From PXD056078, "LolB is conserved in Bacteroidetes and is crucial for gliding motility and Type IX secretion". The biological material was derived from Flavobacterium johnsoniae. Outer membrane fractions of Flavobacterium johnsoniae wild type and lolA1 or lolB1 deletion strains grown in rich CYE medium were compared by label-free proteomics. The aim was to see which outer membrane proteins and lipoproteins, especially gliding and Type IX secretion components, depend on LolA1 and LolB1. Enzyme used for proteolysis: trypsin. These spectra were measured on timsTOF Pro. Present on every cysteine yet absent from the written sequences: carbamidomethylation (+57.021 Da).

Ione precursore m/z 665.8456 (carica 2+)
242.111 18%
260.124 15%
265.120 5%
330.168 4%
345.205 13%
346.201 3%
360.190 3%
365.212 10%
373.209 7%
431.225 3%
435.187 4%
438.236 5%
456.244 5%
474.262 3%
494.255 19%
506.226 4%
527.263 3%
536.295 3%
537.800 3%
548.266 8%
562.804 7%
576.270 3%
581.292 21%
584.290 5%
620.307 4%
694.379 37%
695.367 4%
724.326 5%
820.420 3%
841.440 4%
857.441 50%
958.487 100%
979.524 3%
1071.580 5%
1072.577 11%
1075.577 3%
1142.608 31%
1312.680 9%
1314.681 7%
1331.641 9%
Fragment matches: 365.212 is y3 | 494.255 is y4 | 581.292 is y5 | 694.379 is y6 | 857.441 is y7 | 958.487 is y8 | 1071.580 is y9 | 536.295 is y9(2+) | 1142.608 is y10 | 260.124 is b3 | 373.209 is b4 | 474.262 is b5 | 562.804 is y10-H2O(2+) | 242.111 is b3-H2O | 456.244 is b5-H2O | 265.120 is int(TY) | 330.168 is int(ISE) | 435.187 is int(SEFA)
First choice: STAITYISEFAK (prob. 99%)
Modifications: none | Elemental formula: C61H95N13O20 | Theoretical neutral mass: 1329.6816 Da | Precursor mass error: -3.7 ppm | Matched intensity: 75% | Cleavages seen: 8 of 11 | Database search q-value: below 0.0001 | Observed mass: 1329.677 Da | Order taken from the database: S1-T2, F10-K12